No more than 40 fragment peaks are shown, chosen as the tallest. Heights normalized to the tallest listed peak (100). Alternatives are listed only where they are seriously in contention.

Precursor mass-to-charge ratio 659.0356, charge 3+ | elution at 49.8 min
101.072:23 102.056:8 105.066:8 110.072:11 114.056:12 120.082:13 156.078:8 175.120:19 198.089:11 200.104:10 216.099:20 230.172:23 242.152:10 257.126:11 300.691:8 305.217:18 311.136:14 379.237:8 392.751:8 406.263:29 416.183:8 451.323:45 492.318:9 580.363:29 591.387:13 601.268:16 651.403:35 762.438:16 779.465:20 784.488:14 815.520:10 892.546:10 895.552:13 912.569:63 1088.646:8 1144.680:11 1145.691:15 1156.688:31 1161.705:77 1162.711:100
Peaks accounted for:
ion	m/z
y1	451.323
y3	651.403
y2	580.363
imm Q	101.072
y4	779.465
intact tag	305.217
b6	601.268
y4-NH3	762.438
b3-H2O	311.136
b1	114.056
y5	892.546
b4	416.183
imm E	102.056
Peptide candidates:
- [Acetyl]-ASQSQGIQQLLQAEK[TMTpro], 99%
Modifications: acetylation on the N-terminus and a TMTpro tag on K15
Calculated mass: 1974.0707 Da
Matched intensity: 31%
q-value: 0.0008
Protein: V-type proton ATPase subunit G 1 (Atp6v1g1, Q9CR51)
Organism: Mus musculus
Precursor neutral mass: 1974.085 Da
Order not shown by the fragments: S2-S4, Q5-G6, I7-L10

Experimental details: The biological material was derived from Mus musculus. Sample conditions: material: medial prefrontal cortex. Cleaved with trypsin. The data come from Orbitrap Fusion Lumos.